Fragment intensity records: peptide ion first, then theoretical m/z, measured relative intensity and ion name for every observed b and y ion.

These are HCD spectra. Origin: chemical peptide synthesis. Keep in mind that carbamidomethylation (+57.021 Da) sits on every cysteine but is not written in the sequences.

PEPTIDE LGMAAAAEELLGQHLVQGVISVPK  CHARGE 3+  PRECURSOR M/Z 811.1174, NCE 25
[147.113,8] = y(1)+
[171.113,11] = b(2)+
[244.166,31] = y(2)+
[302.153,24] = b(3)+
[373.190,21] = b(4)+
[444.228,23] = b(5)+
[515.265,17] = b(6)+
[586.302,11] = b(7)+
[652.888,11] = y(12)++
[681.399,24] = y(13)++
[737.941,14] = y(14)++
[794.483,11] = y(15)++
[802.927,24] = b(16)++
[827.499,16] = y(8)+
[859.004,17] = y(16)++
[923.525,40] = y(17)++
[957.471,11] = b(10)+
[959.044,70] = y(18)++
[994.562,100] = y(19)++
[1030.081,75] = y(20)++
[1045.059,14] = b(21)++
[1065.599,45] = y(21)++
[1070.555,9] = b(11)+
[1159.630,17] = y(23)++

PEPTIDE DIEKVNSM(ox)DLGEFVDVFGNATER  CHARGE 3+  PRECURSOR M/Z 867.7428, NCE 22
[175.119,5] = y(1)+
[229.118,6] = b(2)+
[304.162,8] = y(2)+
[358.161,5] = b(3)+
[397.693,3] = y(7)++
[405.209,15] = y(3)+
[447.227,4] = y(8)++
[476.246,9] = y(4)+
[486.256,4] = b(4)+
[504.741,2] = y(9)++
[524.734,7] = b(9)++
[554.275,8] = y(10)++
[581.276,5] = b(10)++
[585.324,11] = b(5)+
[590.289,18] = y(5)+
[609.787,7] = b(11)++
[627.809,10] = y(11)++
[647.311,85] = y(6)+
[674.308,42] = b(12)++
[692.331,3] = y(12)++
[699.367,11] = b(6)+
[720.841,4] = y(13)++
[747.843,41] = b(13)++
[786.399,2] = b(7)+
[794.379,100] = y(7)+
[797.377,25] = b(14)++
[854.890,42] = b(15)++
[893.448,21] = y(8)+
[904.425,31] = b(16)++
[933.435,7] = b(8)+
[951.931,1] = y(17)++
[977.959,9] = b(17)++
[1006.469,3] = b(18)++
[1008.474,71] = y(9)+
[1048.462,8] = b(9)+
[1063.491,1] = b(19)++
[1099.010,5] = b(20)++
[1107.543,21] = y(10)+
[1122.534,1] = y(20)++
[1149.533,1] = b(21)++
[1161.546,14] = b(10)+
[1218.567,4] = b(11)+
[1254.611,10] = y(11)+
[1347.610,19] = b(12)+
[1383.654,1] = y(12)+
[1440.675,4] = y(13)+
[1494.678,5] = b(13)+
[1593.746,2] = b(14)+
[1708.773,2] = b(15)+

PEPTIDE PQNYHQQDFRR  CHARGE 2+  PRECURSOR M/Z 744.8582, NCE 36
[175.119,100] = y(1)+
[226.119,53] = b(2)+
[340.162,42] = b(3)+
[478.288,39] = y(3)+
[503.225,15] = b(4)+
[575.281,9] = y(8)++
[632.302,22] = y(9)++
[640.284,25] = b(5)+
[657.802,6] = b(10)++
[696.332,18] = y(10)++
[768.342,7] = b(6)+
[896.401,5] = b(7)+
[986.492,6] = y(7)+
[1011.428,21] = b(8)+
[1314.597,9] = b(10)+

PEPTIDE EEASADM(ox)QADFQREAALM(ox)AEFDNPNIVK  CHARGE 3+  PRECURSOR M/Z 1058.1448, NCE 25
[147.113,33] = y(1)+
[246.181,54] = y(2)+
[259.092,66] = b(2)+
[330.130,36] = b(3)+
[417.162,15] = b(4)+
[570.361,66] = y(5)+
[647.311,16] = y(11)++
[684.404,77] = y(6)+
[799.431,36] = y(7)+
[917.462,11] = y(16)++
[940.410,18] = b(17)++
[946.499,92] = y(8)+
[981.491,19] = y(17)++
[1055.025,34] = y(18)++
[1064.384,16] = b(10)+
[1075.542,65] = y(9)+
[1112.539,36] = y(19)++
[1146.579,100] = y(10)+
[1148.057,21] = y(20)++
[1212.087,20] = y(21)++
[1285.604,19] = y(22)++
[1293.614,71] = y(11)+
[1343.118,15] = y(23)++
[1378.636,17] = y(24)++
[1406.698,32] = y(12)+
[1477.736,28] = y(13)+

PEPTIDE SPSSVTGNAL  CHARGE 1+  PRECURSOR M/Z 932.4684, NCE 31
[185.092,81] = b(2)+
[272.124,47] = b(3)+
[317.182,14] = y(3)+
[359.156,62] = b(4)+
[458.225,100] = b(5)+
[475.251,42] = y(5)+
[559.272,56] = b(6)+
[574.320,20] = y(6)+
[616.294,14] = b(7)+
[730.337,40] = b(8)+
[801.374,69] = b(9)+

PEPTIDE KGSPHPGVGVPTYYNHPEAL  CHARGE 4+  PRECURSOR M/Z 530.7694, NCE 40
[132.102,57] = y(1)+
[137.081,11] = b(3)++
[186.124,4] = b(2)+
[203.139,13] = y(2)+
[273.156,4] = b(3)+
[302.664,3] = b(6)++
[331.174,20] = b(7)++
[332.182,3] = y(3)+
[370.208,5] = b(4)+
[380.709,14] = b(8)++
[409.219,100] = b(9)++
[429.234,28] = y(4)+
[458.754,43] = b(10)++
[507.267,55] = b(5)+
[557.804,4] = b(12)++
[566.293,9] = y(5)+
[604.320,5] = b(6)+
[661.342,5] = b(7)+
[680.336,10] = y(6)+
[760.410,11] = b(8)+
[817.432,40] = b(9)+
[843.400,13] = y(7)+
[916.500,38] = b(10)+
[1006.463,8] = y(8)+
[1107.510,4] = y(9)+